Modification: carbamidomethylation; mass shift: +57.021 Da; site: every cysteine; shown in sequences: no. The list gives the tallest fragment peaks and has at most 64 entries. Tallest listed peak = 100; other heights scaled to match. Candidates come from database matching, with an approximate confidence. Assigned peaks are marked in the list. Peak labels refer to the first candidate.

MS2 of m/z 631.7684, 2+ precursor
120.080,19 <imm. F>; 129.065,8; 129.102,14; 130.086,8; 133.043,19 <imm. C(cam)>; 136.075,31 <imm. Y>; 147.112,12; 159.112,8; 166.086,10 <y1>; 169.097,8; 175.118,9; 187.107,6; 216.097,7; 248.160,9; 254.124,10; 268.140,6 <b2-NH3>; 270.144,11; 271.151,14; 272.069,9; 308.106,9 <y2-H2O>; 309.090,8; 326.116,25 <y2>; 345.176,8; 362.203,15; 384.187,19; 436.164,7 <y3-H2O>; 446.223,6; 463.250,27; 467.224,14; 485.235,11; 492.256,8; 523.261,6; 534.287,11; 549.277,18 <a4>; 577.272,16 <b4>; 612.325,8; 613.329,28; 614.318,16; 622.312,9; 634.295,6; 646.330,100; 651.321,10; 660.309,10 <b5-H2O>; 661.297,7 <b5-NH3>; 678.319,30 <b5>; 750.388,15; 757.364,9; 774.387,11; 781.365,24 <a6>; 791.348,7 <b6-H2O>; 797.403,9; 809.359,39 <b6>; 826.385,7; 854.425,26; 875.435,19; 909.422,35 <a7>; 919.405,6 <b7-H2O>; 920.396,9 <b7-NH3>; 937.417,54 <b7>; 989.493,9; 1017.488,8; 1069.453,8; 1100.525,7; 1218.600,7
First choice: QRYETMQCF
How sure: 99%
Competing matches: -
PTMs: only the fixed ones | Molecular formula: C53H79N15O17S2 | Cleavages seen: 5 of 8 | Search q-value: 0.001 | From protein: Nuclear receptor coactivator 3 (NCOA3, Q9Y6Q9) | Protein's organism: Homo sapiens | Cleavage: one end was not made by the enzyme | Stretches of unproven order: Q1-E4

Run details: organism=Homo sapiens. HEK-293T cells transfected with AIB1∆5 cDNA; anti-AIB1 immunoprecipitation, SDS elution, S-Trap Lys-C/trypsin digestion; nanoAcquity C18 150-min gradient, Orbitrap Fusion Lumos DDA with HCD. Recorded for this sample: strain: HEK-293T; material: cells; genotype: transient overexpression of murine AIB1 exon 5 skipped isoform (AIB1∆5); time: 24 h after transfection; treatment: pull-down with anti-AIB1 antibody; extract: AIB1 immunoprecipitate. The protein sample was treated with trypsin for digestion. Fragmentation was carried out by HCD, with Orbitrap Fusion Lumos as the instrument.